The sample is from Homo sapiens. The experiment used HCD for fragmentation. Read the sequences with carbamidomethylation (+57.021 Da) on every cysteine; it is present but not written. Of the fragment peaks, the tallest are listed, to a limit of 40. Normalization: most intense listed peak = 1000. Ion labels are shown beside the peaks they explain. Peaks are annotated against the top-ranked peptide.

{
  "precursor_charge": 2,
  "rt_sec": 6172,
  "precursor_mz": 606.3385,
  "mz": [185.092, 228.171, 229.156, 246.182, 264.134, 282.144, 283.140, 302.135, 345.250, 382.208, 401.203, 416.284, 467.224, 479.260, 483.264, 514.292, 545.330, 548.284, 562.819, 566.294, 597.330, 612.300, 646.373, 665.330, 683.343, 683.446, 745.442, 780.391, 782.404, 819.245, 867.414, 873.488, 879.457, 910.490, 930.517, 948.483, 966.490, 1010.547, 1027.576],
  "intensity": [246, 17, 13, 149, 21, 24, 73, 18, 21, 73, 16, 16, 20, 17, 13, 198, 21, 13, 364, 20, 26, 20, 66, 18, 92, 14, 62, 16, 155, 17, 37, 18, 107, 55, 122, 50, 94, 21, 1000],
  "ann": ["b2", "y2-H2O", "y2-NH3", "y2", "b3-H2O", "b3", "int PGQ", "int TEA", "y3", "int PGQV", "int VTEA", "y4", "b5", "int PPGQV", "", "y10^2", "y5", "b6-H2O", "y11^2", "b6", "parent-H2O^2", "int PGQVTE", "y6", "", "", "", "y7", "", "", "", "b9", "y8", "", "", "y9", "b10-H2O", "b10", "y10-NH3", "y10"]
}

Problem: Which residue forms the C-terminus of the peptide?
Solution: The residue is valine (V).

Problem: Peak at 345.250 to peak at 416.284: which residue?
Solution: It works out to 71.034, which fits alanine (A) (residue mass 71.037).

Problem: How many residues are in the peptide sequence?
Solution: Number of residues: 12.

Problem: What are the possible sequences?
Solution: SPPGQVTEAVKV
How sure: almost certain, 99%

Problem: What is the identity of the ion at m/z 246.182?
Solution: The identity of the m/z 246.182 peak is y2: the last 2 residues (KV), charge 1+.

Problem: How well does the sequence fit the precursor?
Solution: The calculated m/z equals 606.3352; accordingly, the error equals +5.5 ppm.

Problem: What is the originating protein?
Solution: Aldo-keto reductase family 1 member B1 (AKR1B1, P15121), residues 23 to 34.